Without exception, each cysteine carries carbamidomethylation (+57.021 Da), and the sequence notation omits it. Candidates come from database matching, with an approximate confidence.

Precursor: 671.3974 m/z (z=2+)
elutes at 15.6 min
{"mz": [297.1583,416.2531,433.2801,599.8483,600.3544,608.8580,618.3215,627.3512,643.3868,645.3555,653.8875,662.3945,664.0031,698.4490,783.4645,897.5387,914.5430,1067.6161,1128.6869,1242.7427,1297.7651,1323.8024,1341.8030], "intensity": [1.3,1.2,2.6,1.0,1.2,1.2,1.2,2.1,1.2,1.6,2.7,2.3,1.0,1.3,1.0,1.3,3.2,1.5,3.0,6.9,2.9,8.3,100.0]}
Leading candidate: VNTLIRPDGTKK (highly likely, 90%)
Elemental formula: C58H104N18O18; Calculated monoisotopic mass: 1340.7776 Da; Mass error: +2.0 ppm; Share of listed intensity explained: 11%; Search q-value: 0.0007; Observed mass: 1340.780 Da
What each peak is: b3-H2O (297.1583); y4-NH3 (416.2531); y4 (433.2801); y6-H2O (627.3512); y6 (645.3555); precursor-H2O 2+ (662.3945); y8 (914.5430); y10 (1128.6869)

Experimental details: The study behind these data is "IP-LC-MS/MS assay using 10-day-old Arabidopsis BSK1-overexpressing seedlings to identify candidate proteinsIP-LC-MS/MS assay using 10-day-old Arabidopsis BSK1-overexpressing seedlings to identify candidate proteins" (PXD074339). Organism: Arabidopsis thaliana. Sample conditions: material: seedlings; time: 10 days; extract: anti-GFP immunoprecipitation. Digestion was done with trypsin. Instrument used: timsTOF Pro. Fragmentation used: CID.